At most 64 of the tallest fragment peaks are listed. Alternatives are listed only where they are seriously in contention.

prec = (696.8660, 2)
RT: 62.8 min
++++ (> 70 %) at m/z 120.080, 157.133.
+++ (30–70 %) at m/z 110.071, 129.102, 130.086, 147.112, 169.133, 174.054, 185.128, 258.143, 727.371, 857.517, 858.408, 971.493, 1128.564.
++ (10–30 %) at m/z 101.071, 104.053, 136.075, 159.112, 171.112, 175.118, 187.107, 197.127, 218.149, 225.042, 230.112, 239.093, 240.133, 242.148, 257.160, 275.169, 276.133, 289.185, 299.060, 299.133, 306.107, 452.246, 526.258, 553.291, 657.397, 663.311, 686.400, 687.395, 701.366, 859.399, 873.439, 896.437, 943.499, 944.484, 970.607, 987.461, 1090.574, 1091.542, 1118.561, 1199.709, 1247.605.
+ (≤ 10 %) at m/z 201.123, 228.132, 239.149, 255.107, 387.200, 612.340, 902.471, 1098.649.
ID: DRVLQDMLFQK
Certainty: 0.99
Mods: none | Molecular formula: C61H101N17O18S | Calculated mass: 1391.7231 Da | Precursor error: -4.1 ppm | Intensity explained: 37% | Bonds covered: 6 of 10 | From protein: Putative Peptidyl-prolyl cis-trans isomerase D (NITMOv2_0866, A0A0K2G8J9) | Organism: Nitrospira moscoviensis | Precursor neutral mass: 1391.717 Da
Fragment matches:
101.071  immonium Q
104.053  immonium M
120.080  immonium F
129.102  y1-H2O
130.086  y1-NH3
147.112  y1
255.107  b2-NH3
257.160  y2-H2O
258.143  y2-NH3
275.169  y2
612.340  b5
727.371  b6
858.408  b7
943.499  a8
971.493  b8
1118.561  b9

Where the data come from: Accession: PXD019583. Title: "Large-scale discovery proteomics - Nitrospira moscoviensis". Sample species: Nitrospira moscoviensis. Sample conditions: run type: fraction series; strain: M-1; genome: NZ_CP011801.1; material: cells; medium: NOB mineral salts medium with nitrite; setting: membrane bioreactor, steady state; extract: soluble protein fraction, high pH reversed-phase fractionated; fraction: high pH fraction 6. The protease used was trypsin. Source instrument: Q Exactive.